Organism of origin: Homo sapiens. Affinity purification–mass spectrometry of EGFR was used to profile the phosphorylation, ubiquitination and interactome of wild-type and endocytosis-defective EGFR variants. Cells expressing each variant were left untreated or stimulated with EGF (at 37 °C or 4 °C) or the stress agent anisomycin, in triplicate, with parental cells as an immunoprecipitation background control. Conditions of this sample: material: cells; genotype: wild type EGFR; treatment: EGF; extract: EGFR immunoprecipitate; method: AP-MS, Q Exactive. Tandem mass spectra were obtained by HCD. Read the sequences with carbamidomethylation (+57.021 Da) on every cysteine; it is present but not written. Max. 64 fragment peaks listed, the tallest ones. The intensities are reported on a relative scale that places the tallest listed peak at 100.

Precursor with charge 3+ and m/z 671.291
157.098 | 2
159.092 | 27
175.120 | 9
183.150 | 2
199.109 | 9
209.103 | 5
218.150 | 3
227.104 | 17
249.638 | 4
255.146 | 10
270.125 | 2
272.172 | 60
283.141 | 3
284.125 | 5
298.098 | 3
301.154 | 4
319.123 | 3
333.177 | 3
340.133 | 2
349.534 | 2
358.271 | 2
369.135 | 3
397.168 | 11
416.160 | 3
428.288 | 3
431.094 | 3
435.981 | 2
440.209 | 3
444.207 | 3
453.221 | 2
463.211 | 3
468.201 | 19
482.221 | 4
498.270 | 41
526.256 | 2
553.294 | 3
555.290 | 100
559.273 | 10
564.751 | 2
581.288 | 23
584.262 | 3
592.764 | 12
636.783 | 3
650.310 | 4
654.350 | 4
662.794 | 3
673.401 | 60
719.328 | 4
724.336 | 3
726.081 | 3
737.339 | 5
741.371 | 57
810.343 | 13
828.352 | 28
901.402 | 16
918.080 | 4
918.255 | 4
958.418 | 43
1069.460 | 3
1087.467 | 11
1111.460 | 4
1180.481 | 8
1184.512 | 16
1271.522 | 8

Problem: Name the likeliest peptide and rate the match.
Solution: VCHALCSPEGCWGPEPR, 99%

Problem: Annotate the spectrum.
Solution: 159.092 -> immonium W, 175.120 -> y1, 199.109 -> int. PE-CO, 209.103 -> int. HA, 227.104 -> int. PE, 249.638 -> y4^2, 255.146 -> y2-NH3, 272.172 -> y2, 284.125 -> int. PEG, 298.098 -> int. CH, 369.135 -> int. CHA, 397.168 -> b3, 440.209 -> a4, 463.211 -> b8^2, 468.201 -> b4, 482.221 -> int. CHAL, 498.270 -> y4, 553.294 -> a5, 555.290 -> y5, 581.288 -> b5, 592.764 -> y10^2, 724.336 -> y6-NH3, 741.371 -> y6, 810.343 -> b7-H2O, 828.352 -> b7, 901.402 -> y7, 958.418 -> y8, 1069.460 -> y9-H2O, 1087.467 -> y9, 1111.460 -> b10, 1184.512 -> y10

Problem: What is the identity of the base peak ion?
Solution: m/z 555.290 is y5: the last 5 residues (GPEPR), charge 1+.

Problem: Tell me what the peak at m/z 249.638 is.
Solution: m/z 249.638 = y4^2; the last 4 residues (PEPR), charge 2+.